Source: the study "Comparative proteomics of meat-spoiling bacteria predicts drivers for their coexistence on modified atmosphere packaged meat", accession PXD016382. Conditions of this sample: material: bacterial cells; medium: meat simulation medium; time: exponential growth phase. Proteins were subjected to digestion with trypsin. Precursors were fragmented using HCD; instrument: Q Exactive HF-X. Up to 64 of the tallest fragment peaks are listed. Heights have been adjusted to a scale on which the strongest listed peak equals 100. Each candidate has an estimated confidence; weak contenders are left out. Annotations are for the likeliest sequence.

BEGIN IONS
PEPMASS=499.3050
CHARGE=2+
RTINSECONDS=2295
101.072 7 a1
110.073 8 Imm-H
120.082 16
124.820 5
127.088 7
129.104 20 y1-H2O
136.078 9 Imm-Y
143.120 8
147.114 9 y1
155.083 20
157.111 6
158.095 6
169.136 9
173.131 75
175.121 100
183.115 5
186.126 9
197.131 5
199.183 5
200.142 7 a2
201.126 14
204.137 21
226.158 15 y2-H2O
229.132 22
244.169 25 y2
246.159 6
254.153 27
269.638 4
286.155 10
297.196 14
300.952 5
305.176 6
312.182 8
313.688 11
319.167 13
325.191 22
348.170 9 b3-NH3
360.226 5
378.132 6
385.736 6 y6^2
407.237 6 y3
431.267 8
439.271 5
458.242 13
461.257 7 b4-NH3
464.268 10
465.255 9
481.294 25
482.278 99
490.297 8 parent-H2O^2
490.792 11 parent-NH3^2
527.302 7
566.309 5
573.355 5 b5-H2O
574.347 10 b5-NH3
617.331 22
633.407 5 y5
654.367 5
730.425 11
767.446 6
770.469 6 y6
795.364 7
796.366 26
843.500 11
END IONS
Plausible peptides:
  QVHLLYPK (90%)
Modifications: none; Chemical formula: C48H76N12O11; Bond coverage: 5 of 7; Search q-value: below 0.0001; Observed mass: 996.595 Da; Order taken from the database: Q1-V2